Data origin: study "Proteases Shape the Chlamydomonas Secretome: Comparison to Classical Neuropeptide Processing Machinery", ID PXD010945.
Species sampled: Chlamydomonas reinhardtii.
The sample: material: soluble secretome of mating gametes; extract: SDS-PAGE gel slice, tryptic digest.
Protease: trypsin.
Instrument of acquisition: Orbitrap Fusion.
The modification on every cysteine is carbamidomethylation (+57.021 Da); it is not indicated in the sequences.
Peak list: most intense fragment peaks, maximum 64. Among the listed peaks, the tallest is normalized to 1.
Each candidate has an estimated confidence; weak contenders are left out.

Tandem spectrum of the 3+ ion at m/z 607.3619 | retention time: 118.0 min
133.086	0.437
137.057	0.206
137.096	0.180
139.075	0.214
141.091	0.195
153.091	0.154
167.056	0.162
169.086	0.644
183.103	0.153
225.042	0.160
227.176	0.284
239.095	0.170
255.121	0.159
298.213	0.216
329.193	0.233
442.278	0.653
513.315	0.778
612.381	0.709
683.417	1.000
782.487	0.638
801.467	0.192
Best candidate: LLALQPDSTVVAVAIGPR
Match confidence: 0.90
Could also be: none in contention
Modifications: none
Elemental formula: C82H142N22O24
Theoretical neutral mass: 1819.0567 Da
Error: +3.9 ppm
Cleavages seen: 8 of 17
Protein match: tRNA (guanine-N(7)-)-methyltransferase non-catalytic subunit (CHLRE_08g374800v5, A0A2K3DHL4)
Protein positions: 32-49
Organism: Chlamydomonas reinhardtii
Observed mass: 1819.064 Da
Order not fixed by the main ion series: L4-V10, G16-R18
Peak identities:
- 329.193: y3
- 442.278: y4
- 513.315: y5
- 612.381: y6
- 683.417: y7
- 782.487: y8
- 227.176: b2
- 298.213: b3